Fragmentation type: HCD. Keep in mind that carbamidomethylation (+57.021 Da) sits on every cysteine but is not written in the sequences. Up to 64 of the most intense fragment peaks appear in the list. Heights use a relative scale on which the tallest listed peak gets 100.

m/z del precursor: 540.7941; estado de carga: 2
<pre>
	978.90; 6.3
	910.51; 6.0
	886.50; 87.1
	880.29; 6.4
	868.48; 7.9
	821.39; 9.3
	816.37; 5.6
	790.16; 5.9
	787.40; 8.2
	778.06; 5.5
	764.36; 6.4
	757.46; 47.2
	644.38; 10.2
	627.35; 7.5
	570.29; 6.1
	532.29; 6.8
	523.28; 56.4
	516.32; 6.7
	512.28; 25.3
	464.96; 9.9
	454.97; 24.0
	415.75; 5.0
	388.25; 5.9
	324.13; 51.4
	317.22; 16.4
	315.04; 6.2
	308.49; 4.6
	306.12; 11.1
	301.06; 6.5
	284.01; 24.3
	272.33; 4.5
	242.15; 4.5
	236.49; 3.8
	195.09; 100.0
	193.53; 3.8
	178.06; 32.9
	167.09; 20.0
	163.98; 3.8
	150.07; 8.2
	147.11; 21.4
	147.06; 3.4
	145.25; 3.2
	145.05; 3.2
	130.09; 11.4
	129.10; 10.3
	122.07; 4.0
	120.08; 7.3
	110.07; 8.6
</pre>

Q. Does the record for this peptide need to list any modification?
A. No modifications to list.

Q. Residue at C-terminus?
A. Lysine, i.e. K.

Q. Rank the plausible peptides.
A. GHELQQAGLK
Chance of being right: 99%

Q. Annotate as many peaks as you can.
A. imm. H at 110.07 | y1-H2O at 129.10 | y1-NH3 at 130.09 | y1 at 147.11 | a2 at 167.09 | b2 at 195.09 | int. LQ at 242.15 | b3-H2O at 306.12 | y3 at 317.22 | b3 at 324.13 | y4 at 388.25 | y9^2 at 512.28 | y5 at 516.32 | precursor-NH3^2 at 532.29 | y6-NH3 at 627.35 | y6 at 644.38 | y7 at 757.46 | b7 at 764.36 | b8 at 821.39 | y8-H2O at 868.48 | y8 at 886.50

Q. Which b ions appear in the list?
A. b2, b3, b7 and b8.

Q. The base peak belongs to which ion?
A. You are looking at b2 at m/z 195.09, which corresponds to the first 2 residues (GH), charge 1+.

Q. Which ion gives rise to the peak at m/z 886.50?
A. Ion: y8. m/z: 886.50. Corresponds to the last 8 residues (ELQQAGLK), charge 1+.

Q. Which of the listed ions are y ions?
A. y1, y3, y4, y5, y6, y7, y8 and y9.